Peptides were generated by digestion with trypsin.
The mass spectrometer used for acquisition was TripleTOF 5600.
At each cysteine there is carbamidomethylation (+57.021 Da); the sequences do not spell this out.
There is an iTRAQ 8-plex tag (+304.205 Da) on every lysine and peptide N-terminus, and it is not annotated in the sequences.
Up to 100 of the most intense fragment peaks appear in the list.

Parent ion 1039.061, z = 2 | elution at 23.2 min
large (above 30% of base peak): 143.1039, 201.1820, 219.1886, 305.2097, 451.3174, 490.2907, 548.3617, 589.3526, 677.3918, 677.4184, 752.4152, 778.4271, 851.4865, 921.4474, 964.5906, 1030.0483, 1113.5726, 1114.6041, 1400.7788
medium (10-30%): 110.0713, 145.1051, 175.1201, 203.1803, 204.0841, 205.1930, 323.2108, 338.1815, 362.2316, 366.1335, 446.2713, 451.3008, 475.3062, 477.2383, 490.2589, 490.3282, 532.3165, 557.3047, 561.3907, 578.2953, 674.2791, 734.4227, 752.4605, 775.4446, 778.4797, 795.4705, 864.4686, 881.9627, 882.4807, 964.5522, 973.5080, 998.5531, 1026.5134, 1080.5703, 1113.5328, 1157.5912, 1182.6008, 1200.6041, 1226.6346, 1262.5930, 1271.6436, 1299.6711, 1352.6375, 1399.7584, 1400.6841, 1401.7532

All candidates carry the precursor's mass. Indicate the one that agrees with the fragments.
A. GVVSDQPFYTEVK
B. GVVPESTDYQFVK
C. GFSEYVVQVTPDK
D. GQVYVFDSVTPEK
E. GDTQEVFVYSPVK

GQVYVFDSVTPEK, choice D. Matched b and y fragment ions: 2 for A, 2 for B, 2 for C, 14 for D and 3 for E.

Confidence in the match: 0.99
Assignments: 305.2097: intact tag; 362.2316: b1; 451.3174: y1; 490.2589: int. QVYV; 490.2907: b2; 589.3526: b3; 677.4184: y3; 734.4227: b4-H2O; 752.4152: b4; 778.4797: y4; 851.4865: b5; 964.5522: y6; 998.5531: b6; 1030.0483: parent-H2O^2+; 1113.5726: b7; 1182.6008: b8-H2O; 1200.6041: b8; 1226.6346: y8; 1299.6711: b9; 1400.6841: b10